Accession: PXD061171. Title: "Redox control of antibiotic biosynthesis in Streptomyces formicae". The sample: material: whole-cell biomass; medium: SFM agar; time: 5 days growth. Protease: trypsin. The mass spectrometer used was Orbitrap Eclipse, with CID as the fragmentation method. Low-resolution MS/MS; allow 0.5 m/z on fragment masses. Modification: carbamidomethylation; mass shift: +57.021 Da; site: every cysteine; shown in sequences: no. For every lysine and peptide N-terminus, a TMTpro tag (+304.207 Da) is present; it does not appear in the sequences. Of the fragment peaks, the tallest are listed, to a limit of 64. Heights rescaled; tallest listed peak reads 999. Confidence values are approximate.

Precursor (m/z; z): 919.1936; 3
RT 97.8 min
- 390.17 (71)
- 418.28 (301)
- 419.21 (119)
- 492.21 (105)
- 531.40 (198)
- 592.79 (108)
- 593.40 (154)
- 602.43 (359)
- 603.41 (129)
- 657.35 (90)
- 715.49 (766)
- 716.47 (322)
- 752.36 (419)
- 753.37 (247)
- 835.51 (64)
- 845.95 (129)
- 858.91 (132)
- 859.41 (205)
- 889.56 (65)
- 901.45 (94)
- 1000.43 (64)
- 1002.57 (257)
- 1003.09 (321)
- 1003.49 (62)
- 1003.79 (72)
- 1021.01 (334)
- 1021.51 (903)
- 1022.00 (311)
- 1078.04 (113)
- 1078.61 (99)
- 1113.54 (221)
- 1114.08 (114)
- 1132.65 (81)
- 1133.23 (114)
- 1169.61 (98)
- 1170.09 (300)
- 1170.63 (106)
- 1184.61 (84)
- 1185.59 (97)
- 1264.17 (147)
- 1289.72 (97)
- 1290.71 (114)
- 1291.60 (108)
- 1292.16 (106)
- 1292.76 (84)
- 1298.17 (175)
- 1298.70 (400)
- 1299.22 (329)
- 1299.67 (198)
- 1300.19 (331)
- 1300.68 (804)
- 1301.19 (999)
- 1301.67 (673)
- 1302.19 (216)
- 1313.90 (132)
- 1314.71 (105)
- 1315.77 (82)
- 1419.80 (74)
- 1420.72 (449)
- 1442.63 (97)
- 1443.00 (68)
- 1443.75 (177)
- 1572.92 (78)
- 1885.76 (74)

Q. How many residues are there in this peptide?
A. Its length is 19 residues.

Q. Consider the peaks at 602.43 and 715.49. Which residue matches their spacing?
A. A difference of 113.06 is observed; it matches leucine or isoleucine (L/I), residue mass 113.08.

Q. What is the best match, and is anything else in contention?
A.
* LLAIPGMSLIEEKPYPGYR (prob. 90%)
* ILAIPGMSLIEEKPYPGYR (prob. 5%)

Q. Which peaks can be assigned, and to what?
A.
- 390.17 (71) [a1]
- 418.28 (301) [b1]
- 419.21 (119) [b1 iso1]
- 492.21 (105) [y4]
- 531.40 (198) [b2]
- 592.79 (108) [y7++]
- 593.40 (154) [unknown]
- 602.43 (359) [b3]
- 603.41 (129) [b3 iso1]
- 657.35 (90) [b10++ or y8++]
- 715.49 (766) [b4]
- 716.47 (322) [b4 iso1]
- 752.36 (419) [y6]
- 753.37 (247) [y6 iso1]
- 835.51 (64) [unknown]
- 845.95 (129) [unknown]
- 858.91 (132) [unknown]
- 859.41 (205) [unknown]
- 889.56 (65) [unknown]
- 901.45 (94) [unknown]
- 1000.43 (64) [b7]
- 1002.57 (257) [unknown]
- 1003.09 (321) [b13++]
- 1003.49 (62) [unknown]
- 1003.79 (72) [unknown]
- 1021.01 (334) [unknown]
- 1021.51 (903) [y15++]
- 1022.00 (311) [unknown]
- 1078.04 (113) [y16++]
- 1078.61 (99) [unknown]
- 1113.54 (221) [y17++]
- 1114.08 (114) [unknown]
- 1132.65 (81) [b15++]
- 1133.23 (114) [unknown]
- 1169.61 (98) [unknown]
- 1170.09 (300) [y18++]
- 1170.63 (106) [unknown]
- 1184.61 (84) [y7]
- 1185.59 (97) [unknown]
- 1264.17 (147) [unknown]
- 1289.72 (97) [unknown]
- 1290.71 (114) [unknown]
- 1291.60 (108) [unknown]
- 1292.16 (106) [unknown]
- 1292.76 (84) [unknown]
- 1298.17 (175) [unknown]
- 1298.70 (400) [unknown]
- 1299.22 (329) [unknown]
- 1299.67 (198) [unknown]
- 1300.19 (331) [unknown]
- 1300.68 (804) [unknown]
- 1301.19 (999) [unknown]
- 1301.67 (673) [unknown]
- 1302.19 (216) [unknown]
- 1313.90 (132) [b10]
- 1314.71 (105) [b10 iso1]
- 1315.77 (82) [unknown]
- 1419.80 (74) [unknown]
- 1420.72 (449) [unknown]
- 1442.63 (97) [y9]
- 1443.00 (68) [b11]
- 1443.75 (177) [unknown]
- 1572.92 (78) [unknown]
- 1885.76 (74) [unknown]

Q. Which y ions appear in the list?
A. y4, y6, y7, y9, y15, y16, y17 and y18.

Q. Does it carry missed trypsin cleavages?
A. None.

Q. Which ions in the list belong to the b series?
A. b1, b2, b3, b4, b7, b10, b11, b13 and b15.